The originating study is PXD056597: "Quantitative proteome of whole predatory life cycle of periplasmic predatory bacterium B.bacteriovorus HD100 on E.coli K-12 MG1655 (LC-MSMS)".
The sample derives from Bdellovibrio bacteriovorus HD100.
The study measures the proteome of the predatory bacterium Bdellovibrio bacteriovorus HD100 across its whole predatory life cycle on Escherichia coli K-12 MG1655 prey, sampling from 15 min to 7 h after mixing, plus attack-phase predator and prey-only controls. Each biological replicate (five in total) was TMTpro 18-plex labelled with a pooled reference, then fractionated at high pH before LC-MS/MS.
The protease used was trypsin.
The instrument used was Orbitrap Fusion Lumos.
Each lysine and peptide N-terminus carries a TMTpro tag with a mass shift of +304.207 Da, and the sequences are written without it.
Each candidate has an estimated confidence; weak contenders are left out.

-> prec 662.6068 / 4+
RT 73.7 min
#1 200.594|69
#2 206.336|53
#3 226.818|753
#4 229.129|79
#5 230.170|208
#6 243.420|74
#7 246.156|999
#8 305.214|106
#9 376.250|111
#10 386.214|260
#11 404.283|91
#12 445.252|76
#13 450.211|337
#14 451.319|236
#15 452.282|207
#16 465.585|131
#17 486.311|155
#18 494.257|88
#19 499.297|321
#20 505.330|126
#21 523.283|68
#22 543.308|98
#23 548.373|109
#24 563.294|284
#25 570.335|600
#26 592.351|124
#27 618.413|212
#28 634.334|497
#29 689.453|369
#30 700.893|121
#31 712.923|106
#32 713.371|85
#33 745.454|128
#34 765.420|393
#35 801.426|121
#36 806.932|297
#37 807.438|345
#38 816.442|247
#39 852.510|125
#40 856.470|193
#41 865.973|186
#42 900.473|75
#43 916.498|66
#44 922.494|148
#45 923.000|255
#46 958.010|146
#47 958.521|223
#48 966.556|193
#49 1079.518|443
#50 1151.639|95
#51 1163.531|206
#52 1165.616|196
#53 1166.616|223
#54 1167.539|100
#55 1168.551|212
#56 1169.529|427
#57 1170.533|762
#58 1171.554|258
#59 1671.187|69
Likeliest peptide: VTLAYNPSHLETVNAVALGM[+15.9949]AR
Probability: 99%
Elemental formula: C110[13C]7H192N30[15N]2O35S; Theoretical neutral mass: 2646.4124 Da; Precursor mass error: -5.4 ppm; Intensity explained: 49%; Protein: oxoglutarate dehydrogenase (succinyl-transferring) (sucA, Q6MJP2); Organism: Bdellovibrio bacteriovorus; Neutral mass: 2646.398 Da; Residues whose order the peaks leave open: P7-L10, T12-N14, G19-M20, A21-R22
Assignments: 246.16: y2; 450.21: y4; 563.29: y5; 634.33: y6; 404.28: b1; 505.33: b2; 618.41: b3; 689.45: b4; 852.51: b5; 966.56: b6; 700.89: b10(2+); 765.42: b11(2+); 922.49: b14(2+); 958.01: b15(2+); 229.13: y2-NH3; 386.21: y4-CH4SO; 499.30: y5-CH4SO; 570.34: y6-CH4SO; 806.93: b12-H2O(2+); 807.44: b12-NH3(2+); 856.47: b13-H2O(2+); 305.21: cleaved tag; 923.00: b14(2+) iso1